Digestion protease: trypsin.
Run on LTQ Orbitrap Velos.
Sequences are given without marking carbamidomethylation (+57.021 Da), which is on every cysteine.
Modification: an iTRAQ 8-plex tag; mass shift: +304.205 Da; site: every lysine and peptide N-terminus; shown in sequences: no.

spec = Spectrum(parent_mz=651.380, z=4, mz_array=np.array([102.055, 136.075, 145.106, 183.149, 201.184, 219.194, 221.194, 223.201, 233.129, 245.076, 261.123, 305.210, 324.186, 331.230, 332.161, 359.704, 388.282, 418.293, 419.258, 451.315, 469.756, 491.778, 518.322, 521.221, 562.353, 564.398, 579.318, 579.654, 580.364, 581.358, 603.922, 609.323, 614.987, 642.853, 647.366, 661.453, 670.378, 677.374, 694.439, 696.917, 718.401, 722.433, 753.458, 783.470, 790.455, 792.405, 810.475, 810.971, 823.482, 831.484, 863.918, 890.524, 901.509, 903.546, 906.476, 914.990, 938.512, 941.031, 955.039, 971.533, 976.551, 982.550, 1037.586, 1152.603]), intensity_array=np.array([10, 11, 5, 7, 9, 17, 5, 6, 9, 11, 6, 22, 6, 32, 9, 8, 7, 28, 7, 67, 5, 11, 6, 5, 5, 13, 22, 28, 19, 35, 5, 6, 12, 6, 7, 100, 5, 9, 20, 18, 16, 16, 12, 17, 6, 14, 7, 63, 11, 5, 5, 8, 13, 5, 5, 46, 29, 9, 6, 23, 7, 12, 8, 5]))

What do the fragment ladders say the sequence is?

For precursor m/z 651.380 and charge 4+: neutral mass 2601.491 Da.

Stepping through the y ions from the C-terminus, beginning from water plus a proton (19.018):
y1 451.315: +432.297 = K(+304.21)
y2 564.398: +113.083 = L/I
y3 661.453: +97.055 = P
Delta (MH+ - last y): 1941.05 = a gap (residues unknown)

b-ion series, N-terminus onward, starting at 1.007 (a proton):
b1 418.293: +417.286 = L/I with the terminal +304.21
b2 581.358: +163.065 = Y
b3 694.439: +113.081 = L/I
b4 823.482: +129.043 = E
b5 938.512: +115.030 = D
b6 1037.586: +99.074 = V
b7 1152.603: +115.017 = D

The complement of y 661.453 lies 789.45 from b 1152.603: a gap (residues unknown)

Putting the steps together: LYLEDVD{789.45}PLK. This is not a full sequence. L is written for L/I.

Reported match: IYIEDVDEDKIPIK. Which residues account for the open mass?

- EDK[iTRAQ8plex]I: calculated 789.454, observed 789.45
Its calculated mass is 2601.503 Da, and the precursor gives 2601.491.

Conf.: firm
Fragment ions:
102.055 immonium E
136.075 immonium Y
245.076 int. ED
305.210 tag ion
331.230 y3 2+
418.293 b1
451.315 y1
521.221 int. YIED
564.398 y2
581.358 b2
603.922 y5 2+
661.453 y3
677.374 int. EDK
694.439 b3
783.470 y8 2+
790.455 int. EDKI
792.405 int. DEDK
823.482 b4
890.524 y10 2+
906.476 b10-NH3 2+
914.990 b10 2+
938.512 b5
955.039 y11 2+
971.533 b11 2+
1037.586 b6
1152.603 b7